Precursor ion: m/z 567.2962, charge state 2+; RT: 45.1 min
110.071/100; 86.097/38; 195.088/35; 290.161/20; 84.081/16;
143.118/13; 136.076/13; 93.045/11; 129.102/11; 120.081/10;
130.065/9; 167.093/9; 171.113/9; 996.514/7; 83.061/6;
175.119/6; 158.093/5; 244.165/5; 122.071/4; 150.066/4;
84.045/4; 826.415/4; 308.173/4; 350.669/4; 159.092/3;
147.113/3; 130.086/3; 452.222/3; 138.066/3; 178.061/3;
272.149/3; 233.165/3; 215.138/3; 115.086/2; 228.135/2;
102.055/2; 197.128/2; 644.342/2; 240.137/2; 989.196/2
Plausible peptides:
#1 HGLFNINYR, 99%
Mods: none | Chemical formula: C52H76N16O13 | Theoretical neutral mass: 1132.5778 Da | Precursor error: +0.1 ppm | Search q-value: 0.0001 | Protein's organism: Priestia megaterium | Precursor neutral mass: 1132.578 Da | Residues the ladder does not order: F4-I6, N7-Y8
What each peak is: imm L/I = 86.10, imm H = 110.07, imm F = 120.08, imm Y = 136.08, internal-GL-28 = 143.12, y1-17 = 158.09, a2 = 167.09, internal-GL = 171.11, y1 = 175.12, b2 = 195.09, internal-NI = 228.14, b3-18 = 290.16, b3 = 308.17, y3 = 452.22, y6 = 826.42, y8 = 996.51

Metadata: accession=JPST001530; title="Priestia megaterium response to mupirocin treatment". Sample: Priestia megaterium NBRC 15308 = ATCC 14581. The sample: strain: NBRC 15308 (ATCC 14581). Protease: trypsin. The instrument used was Q Exactive.